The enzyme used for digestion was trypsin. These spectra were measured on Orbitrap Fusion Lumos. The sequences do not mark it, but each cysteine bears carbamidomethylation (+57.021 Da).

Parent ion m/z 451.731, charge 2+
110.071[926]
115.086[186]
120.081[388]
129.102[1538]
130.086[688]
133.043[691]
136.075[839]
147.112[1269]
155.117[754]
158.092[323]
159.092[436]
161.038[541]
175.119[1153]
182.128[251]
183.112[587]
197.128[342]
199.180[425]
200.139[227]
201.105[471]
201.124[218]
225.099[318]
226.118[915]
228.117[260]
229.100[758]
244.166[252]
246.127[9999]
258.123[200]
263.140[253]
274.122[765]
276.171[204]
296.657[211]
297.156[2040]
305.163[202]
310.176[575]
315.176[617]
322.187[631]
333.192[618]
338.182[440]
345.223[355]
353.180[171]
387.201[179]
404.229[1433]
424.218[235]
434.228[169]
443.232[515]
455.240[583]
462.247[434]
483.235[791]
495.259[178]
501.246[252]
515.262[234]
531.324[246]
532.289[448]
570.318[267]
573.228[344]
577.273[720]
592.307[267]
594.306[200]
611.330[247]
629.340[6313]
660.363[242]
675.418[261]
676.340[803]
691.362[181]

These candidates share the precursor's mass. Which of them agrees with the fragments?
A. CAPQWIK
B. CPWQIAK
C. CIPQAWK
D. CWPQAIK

The answer is C, CIPQAWK.

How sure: 99%
Assignments:
mz,ion
129.10,y(1)-18
130.09,y(1)-17
133.04,a(1)
147.11,y(1)
159.09,imm. W
226.12,internal PQ
246.13,a(2)
258.12,internal AW
274.12,b(2)
297.16,internal PQA
315.18,y(5)(2+)
333.19,y(2)
387.20,y(3)-17
404.23,y(3)
483.24,internal PQAW
515.26,y(4)-17
532.29,y(4)
629.34,y(5)